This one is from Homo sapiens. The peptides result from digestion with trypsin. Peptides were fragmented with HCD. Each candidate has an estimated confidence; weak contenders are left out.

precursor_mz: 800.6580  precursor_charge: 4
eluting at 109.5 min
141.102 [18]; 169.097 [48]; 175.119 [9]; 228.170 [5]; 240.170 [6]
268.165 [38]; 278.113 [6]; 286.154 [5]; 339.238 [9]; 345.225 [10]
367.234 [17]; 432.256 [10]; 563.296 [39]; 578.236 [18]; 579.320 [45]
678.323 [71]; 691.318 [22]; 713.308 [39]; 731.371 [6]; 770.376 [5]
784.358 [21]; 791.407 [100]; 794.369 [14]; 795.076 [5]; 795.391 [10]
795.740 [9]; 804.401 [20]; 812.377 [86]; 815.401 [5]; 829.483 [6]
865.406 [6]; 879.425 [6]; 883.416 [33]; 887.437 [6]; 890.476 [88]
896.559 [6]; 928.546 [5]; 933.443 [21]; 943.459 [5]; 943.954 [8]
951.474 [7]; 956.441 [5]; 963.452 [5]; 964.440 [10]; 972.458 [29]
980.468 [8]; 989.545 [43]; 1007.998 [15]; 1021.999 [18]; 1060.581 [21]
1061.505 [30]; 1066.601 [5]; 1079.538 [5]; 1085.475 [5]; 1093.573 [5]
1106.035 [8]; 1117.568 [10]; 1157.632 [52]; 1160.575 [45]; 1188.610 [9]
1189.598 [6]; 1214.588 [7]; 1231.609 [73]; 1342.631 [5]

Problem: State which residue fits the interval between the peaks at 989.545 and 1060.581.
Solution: For a gap of 71.036, the match is alanine (A), with residue mass 71.037.

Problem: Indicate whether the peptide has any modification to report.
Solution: Yes. Mods: carbamylation on the N-terminus.

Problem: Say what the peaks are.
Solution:
141.102  AP-CO internal
169.097  AP internal
175.119  y1
268.165  VAP internal
278.113  b2
345.225  y3
367.234  VPAV internal
432.256  y4
563.296  y5
578.236  b4
579.320  y11++
678.323  y6
691.318  b5
791.407  y7
804.401  b6
879.425  b15++
890.476  y8
933.443  b7
943.954  b16++
963.452  b17-H2O++
972.458  b17++
989.545  y9
1021.999  b18++
1060.581  y10
1061.505  b8
1106.035  b20++
1157.632  y11
1160.575  b9
1189.598  y23-H2O++
1214.588  b10-NH3
1231.609  b10

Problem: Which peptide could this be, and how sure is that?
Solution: (carb)-AYYHLLEQVAPKGDEEGVPAVVIDMSGLR
Probability: 99%

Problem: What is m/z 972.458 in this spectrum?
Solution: m/z 972.458 is b17++: the first 17 residues (AYYHLLEQVAPKGDEEG), charge 2+.

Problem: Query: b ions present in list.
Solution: b2, b4, b5, b6, b7, b8, b9, b10, b15, b16, b17, b18 and b20.

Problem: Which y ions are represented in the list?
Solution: y1, y3, y4, y5, y6, y7, y8, y9, y10 and y11.

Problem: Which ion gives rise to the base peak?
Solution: That peak, m/z 791.407, is y7: the last 7 residues (IDMSGLR), charge 1+.